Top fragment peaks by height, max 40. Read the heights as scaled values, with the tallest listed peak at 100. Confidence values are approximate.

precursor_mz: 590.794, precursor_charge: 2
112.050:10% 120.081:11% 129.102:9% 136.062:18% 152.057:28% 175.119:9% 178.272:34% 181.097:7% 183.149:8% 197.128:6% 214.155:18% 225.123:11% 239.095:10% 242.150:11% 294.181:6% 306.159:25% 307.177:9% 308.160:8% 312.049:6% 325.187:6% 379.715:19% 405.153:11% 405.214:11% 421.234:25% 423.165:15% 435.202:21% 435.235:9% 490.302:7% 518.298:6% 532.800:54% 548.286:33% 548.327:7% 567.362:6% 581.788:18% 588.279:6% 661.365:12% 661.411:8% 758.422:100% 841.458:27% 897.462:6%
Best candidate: QLT(ph)PILEMR
Certainty: 0.99
Elemental formula: C48H86N13O17PS
Bond coverage: 7 of 8
Precursor neutral mass: 1179.573 Da
Order not shown by the fragments: Q1-L2
Fragment ions: 175.119 [y1+]; 214.155 [a2+]; 225.123 [b2-NH3+]; 242.150 [b2+]; 306.159 [y2+]; 325.187 [b3-H3PO4+]; 379.715 [y6++]; 405.153 [b3-H2O+]; 421.234 [y7-H3PO4++]; 423.165 [b3+]; 435.202 [y3+]; 548.286 [y4+]; 581.788 [precursor-H2O++]; 661.365 [y5+]; 758.422 [y6+]; 841.458 [y7-H3PO4+]

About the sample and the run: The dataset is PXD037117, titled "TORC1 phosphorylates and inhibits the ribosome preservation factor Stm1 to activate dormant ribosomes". Organisms in this study: Saccharomyces cerevisiae and Homo sapiens. Conditions of this sample: extract: phosphopeptides (Fe(III)-IMAC enrichment). Spectra from Orbitrap Fusion Lumos.